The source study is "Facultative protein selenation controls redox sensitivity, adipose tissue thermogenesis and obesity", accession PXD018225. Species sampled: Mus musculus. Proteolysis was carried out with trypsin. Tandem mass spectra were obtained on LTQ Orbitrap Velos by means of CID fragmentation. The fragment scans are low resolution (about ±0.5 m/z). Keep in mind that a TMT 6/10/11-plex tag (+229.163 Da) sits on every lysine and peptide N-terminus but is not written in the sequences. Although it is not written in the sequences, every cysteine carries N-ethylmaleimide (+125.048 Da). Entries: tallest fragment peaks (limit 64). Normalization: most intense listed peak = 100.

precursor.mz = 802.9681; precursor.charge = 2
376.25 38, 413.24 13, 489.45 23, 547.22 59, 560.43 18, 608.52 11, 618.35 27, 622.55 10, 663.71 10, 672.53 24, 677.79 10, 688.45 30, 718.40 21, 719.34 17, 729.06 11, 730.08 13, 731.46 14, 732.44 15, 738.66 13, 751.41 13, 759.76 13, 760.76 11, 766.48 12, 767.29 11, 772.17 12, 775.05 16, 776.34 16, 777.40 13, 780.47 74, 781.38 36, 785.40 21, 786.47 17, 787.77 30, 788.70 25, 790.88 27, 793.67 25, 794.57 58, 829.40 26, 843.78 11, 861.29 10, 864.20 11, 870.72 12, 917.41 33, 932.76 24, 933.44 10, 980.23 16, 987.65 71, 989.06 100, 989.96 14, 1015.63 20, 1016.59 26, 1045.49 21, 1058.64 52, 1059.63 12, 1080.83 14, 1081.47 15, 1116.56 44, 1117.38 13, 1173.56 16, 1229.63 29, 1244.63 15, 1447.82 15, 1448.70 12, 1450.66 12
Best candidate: MADAWIQAIK [high, 99%]
Formula: C68[13C]8H123N15[15N]2O18S | Monoisotopic mass: 1603.9162 Da | Bonds covered: 8 of 9 | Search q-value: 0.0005 | Protein match: Alpha-1,6-mannosylglycoprotein 6-beta-N-acetylglucosaminyltransferase A (Mgat5, Q8R4G6) | Location: 244-253
Ions assigned:
| m/z | ion |
|---|---|
| 987.65 | y6 |
| 547.22 | b3 |
| 1058.64 | y7 |
| 1116.56 | b8 |
| 376.25 | y1 |
| 917.41 | b6 |
| 688.45 | y4 |
| 1229.63 | b9 |
| 618.35 | b4 |
| 489.45 | y2 |
| 1045.49 | b7 |
| 560.43 | y3 |
| 776.34 | a5 |
| 1173.56 | y8 |
| 1244.63 | y9 |
| 1117.38 | b8 isotope |
| 1059.63 | y7 isotope |